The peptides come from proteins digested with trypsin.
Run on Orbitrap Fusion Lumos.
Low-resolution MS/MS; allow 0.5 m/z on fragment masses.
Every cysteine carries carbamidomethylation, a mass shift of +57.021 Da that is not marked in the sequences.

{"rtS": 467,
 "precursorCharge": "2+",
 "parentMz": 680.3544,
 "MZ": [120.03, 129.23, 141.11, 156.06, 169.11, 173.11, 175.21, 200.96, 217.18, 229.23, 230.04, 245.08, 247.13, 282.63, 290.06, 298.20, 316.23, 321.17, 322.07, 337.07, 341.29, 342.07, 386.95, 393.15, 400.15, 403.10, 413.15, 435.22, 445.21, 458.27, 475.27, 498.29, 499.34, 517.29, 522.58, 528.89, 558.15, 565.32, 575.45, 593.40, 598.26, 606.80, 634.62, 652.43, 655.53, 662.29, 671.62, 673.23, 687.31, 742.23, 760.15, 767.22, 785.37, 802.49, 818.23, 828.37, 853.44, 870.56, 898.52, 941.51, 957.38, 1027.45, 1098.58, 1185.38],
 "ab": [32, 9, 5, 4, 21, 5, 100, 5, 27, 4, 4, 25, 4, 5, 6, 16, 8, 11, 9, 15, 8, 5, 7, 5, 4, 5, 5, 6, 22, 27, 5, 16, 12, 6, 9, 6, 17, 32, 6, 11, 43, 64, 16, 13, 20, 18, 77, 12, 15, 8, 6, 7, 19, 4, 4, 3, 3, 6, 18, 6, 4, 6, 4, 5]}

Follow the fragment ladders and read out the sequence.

The precursor appears at m/z 680.3544 with charge 2+; its neutral mass is 1358.694 Da.

For the y series, read from the C-terminus and start from water plus a proton (19.018):
y1 175.21: +156.19 = R
y2 290.06: +114.85 = D
y3 403.10: +113.04 = L/I
y5 673.23: +270.13 = possibly N + R
y6 802.49: +129.26 = E
Going from the last y ion to the whole peptide (MH+): 557.21 = a gap that this step does not resolve

b ladder as read from the N-terminus, with a proton (1.007) as the base:
b2 245.08: +244.07 = possibly D + E, or F + P, or L/I + M, or M(+15.99) + P
b3 316.23: +71.15 = A
b4 445.21: +128.98 = E
b5 558.15: +112.94 = L/I
b6 687.31: +129.16 = E
b8 957.38: +270.07 = possibly N + R
b10 1185.38: +228.00 = possibly D + L/I, or E + V, or M + P, or N + N
Last b -> MH+ - H2O (whole peptide): 156.31 = R

Combined: [gap 244.07]AELE[gap 270.07]LDR. These steps give only the mass of each gap. Read L as L or I.

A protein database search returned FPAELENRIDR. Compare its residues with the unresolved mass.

FP weighs 244.121, for the gap of 244.07.
NR weighs 270.144, for the gap of 270.07.
The whole peptide comes to 1358.694 Da, against 1358.694 measured.

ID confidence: 99%
Peaks accounted for: 175.21 is y(1), 217.18 is a(2), 245.08 is b(2), 290.06 is y(2), 298.20 is b(3)-H2O, 316.23 is b(3), 337.07 is y(5)^2+, 403.10 is y(3), 445.21 is b(4), 458.27 is y(7)^2+, 558.15 is b(5), 593.40 is b(10)^2+, 606.80 is y(10)^2+, 671.62 is p-H2O^2+, 673.23 is y(5), 687.31 is b(6), 785.37 is y(6)-NH3, 802.49 is y(6), 898.52 is y(7)-NH3, 957.38 is b(8), 1027.45 is y(8)-NH3, 1098.58 is y(9)-NH3, 1185.38 is b(10)